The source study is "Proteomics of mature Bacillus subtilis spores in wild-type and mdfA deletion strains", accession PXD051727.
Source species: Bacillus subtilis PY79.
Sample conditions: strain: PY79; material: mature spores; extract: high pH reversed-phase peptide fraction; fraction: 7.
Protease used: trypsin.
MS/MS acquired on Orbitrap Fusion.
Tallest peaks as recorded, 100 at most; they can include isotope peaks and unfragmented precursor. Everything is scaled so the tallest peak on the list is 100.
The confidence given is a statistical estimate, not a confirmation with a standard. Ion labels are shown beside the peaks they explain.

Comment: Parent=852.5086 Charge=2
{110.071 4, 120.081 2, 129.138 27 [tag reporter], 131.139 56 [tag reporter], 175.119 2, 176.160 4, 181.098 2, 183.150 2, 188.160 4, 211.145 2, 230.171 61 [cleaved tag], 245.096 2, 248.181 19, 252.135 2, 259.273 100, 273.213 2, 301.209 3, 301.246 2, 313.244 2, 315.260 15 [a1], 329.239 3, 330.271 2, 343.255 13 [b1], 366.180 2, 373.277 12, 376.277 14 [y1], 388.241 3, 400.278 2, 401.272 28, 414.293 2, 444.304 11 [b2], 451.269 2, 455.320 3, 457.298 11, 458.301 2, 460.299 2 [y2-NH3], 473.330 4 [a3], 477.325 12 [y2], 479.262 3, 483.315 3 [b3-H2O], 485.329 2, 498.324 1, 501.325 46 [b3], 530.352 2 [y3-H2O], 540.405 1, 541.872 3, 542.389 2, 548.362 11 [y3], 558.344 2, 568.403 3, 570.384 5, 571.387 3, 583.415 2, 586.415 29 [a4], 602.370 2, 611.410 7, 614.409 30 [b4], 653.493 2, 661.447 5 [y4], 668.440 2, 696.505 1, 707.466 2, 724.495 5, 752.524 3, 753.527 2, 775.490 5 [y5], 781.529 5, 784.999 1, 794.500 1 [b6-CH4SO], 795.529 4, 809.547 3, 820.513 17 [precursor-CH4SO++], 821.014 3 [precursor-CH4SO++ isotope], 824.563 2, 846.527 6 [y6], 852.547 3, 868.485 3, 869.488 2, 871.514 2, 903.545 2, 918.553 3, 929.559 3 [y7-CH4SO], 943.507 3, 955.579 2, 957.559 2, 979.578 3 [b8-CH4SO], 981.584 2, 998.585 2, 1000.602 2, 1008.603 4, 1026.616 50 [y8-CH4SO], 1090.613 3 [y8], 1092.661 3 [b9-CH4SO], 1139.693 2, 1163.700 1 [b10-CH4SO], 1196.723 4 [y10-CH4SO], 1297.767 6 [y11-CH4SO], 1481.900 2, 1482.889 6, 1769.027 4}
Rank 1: (+229.16)-ITGIPM(+15.99)ANLATK(+229.16)
Est. probability: 99%
Competing matches: -
Elemental formula: C70[13C]8H136N16[15N]2O21S; Calculated monoisotopic mass: 1703.0057 Da; Bonds covered: 10 of 11; Protein: Carbamoyl phosphate synthase pyrimidine-specific large chain (pyrAB, P25994); Protein positions: 847-858; Neutral mass: 1703.003 Da